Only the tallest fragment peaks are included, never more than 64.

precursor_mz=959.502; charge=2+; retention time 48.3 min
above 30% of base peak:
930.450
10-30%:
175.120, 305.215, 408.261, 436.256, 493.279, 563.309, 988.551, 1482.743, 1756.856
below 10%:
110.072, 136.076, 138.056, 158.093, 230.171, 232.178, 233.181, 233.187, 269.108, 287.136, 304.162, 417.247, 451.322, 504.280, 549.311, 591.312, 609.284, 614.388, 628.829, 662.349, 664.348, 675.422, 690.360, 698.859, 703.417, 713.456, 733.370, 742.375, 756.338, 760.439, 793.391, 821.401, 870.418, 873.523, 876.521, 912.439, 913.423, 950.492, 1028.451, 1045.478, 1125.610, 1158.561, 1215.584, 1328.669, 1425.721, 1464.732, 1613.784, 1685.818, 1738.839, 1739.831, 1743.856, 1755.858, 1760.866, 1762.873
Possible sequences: {"(+304.21)-MGPLGLDHMASSIER": 0.99}
Modified residues: a TMTpro tag on the N-terminus | Theoretical neutral mass: 1916.9773 Da | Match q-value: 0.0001 | Protein match: Heterogeneous nuclear ribonucleoprotein M (Hnrnpm, Q9D0E1) | Residues: 456-470 | Taxon: Mus musculus | Order not shown by the fragments: none
Explained peaks: Imm-H 110.072 | y1-NH3 158.093 | y1 175.120 | int(HM) 269.108 | y2-NH3 287.136 | y2 304.162 | intact tag 305.215 | a1 408.261 | y3 417.247 | b1 436.256 | b2 493.279 | y4 504.280 | b8^2+ 563.309 | y5 591.312 | b9^2+ 628.829 | y6 662.349 | b10^2+ 664.348 | a4 675.422 | b11-H2O^2+ 698.859 | b4 703.417 | b12-H2O^2+ 742.375 | b5 760.439 | y7 793.391 | b6 873.523 | y8-H2O 912.439 | y8-NH3 913.423 | y8 930.450 | p-H2O^2+ 950.492 | b7 988.551 | y9-NH3 1028.451 | y9 1045.478 | b8 1125.610 | y10 1158.561 | y11 1215.584 | y12 1328.669 | y13 1425.721 | y14-H2O 1464.732 | y14 1482.743

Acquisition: Sample source (organism): Mus musculus. Protease for the digest: trypsin. Spectra were acquired by HCD fragmentation; the instrument was Orbitrap Exploris 480.